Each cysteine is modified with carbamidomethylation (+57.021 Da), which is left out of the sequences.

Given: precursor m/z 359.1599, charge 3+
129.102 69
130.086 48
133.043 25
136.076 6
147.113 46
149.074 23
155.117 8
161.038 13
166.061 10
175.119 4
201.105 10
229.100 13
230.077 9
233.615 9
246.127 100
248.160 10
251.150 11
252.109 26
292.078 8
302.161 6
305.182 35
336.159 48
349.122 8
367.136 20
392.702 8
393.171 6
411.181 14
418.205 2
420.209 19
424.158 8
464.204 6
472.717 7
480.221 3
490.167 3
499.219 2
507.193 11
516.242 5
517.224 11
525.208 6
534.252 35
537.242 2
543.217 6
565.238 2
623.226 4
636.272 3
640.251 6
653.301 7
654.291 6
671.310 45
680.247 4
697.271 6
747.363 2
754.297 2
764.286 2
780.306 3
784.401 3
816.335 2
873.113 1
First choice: MCIHNDGTK
Confidence: 0.99
Could also be: none
Calculated monoisotopic mass: 1074.4586 Da | Precursor error: -0.7 ppm | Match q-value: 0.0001 | Source protein: Volume-regulated anion channel subunit LRRC8C (LRRC8C, Q8TDW0) | Protein positions: 570-578 | Species: Homo sapiens | Neutral mass: 1074.458 Da | Order not shown by the fragments: none
Labelled peaks: 129.102 = y1-H2O, 130.086 = y1-NH3, 133.043 = Imm-C(cam), 147.113 = y1, 230.077 = internal ND, 248.160 = y2, 251.150 = internal IH, 252.109 = internal HN, 292.078 = b2, 305.182 = y3, 336.159 = y6^2, 367.136 = internal HND, 392.702 = y7^2, 411.181 = internal CIH, 420.209 = y4, 424.158 = internal HNDG, 464.204 = y8-NH3^2, 472.717 = y8^2, 480.221 = internal IHND, 516.242 = y5-H2O, 517.224 = y5-NH3, 534.252 = y5, 653.301 = y6-H2O, 654.291 = y6-NH3, 671.310 = y6, 784.401 = y7

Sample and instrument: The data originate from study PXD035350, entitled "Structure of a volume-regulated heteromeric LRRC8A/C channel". The study's record names Homo sapiens and Mus musculus. The protease here was trypsin. The mass spectrometer used for acquisition was Orbitrap Exploris 480.